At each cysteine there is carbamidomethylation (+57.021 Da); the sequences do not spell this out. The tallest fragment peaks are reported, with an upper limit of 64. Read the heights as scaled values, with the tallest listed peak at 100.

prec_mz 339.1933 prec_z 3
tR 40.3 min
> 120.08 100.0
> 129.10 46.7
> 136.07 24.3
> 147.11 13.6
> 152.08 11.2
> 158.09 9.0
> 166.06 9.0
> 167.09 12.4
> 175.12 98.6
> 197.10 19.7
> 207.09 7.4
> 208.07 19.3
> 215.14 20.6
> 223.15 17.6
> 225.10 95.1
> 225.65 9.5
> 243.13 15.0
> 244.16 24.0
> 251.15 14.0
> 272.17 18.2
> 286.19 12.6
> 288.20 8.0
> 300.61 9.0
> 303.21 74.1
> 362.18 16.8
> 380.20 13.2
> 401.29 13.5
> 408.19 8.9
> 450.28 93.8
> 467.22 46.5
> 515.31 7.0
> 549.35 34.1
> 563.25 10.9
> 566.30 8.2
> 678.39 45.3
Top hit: SHIEVFKR
Reliability: 99%
Modifications: none
Chemical formula: C46H74N14O12
Calculated monoisotopic mass: 1014.5611 Da
Precursor mass error: -2.9 ppm
Cleavages seen: 6 of 7
Order not shown by the fragments: S1-H2
Explained peaks: 120.08 = imm. F; 158.09 = y1-NH3+; 175.12 = y1+; 197.10 = a2+; 207.09 = b2-H2O+; 223.15 = internal-HI-CO; 225.10 = b2+; 225.65 = y3++; 251.15 = internal-HI; 286.19 = y2-NH3+; 303.21 = y2+; 362.18 = internal-HIE-H2O; 380.20 = internal-HIE; 450.28 = y3+; 467.22 = b4+; 549.35 = y4+; 566.30 = b5+; 678.39 = y5+

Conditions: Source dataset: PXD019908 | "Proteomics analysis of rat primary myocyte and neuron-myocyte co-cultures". The sample material stems from Rattus norvegicus. The study asks how sympathetic neurons affect cardiomyocyte network dynamics and conduction, using neonatal rat cardiomyocyte monocultures and sympathetic stellate neuron–cardiomyocyte co-cultures. Label-free proteomics compared co-cultures with myocyte monocultures. Only the co-culture runs are in this set. The enzyme used for digestion was trypsin. Mass spectrometer: Q Exactive.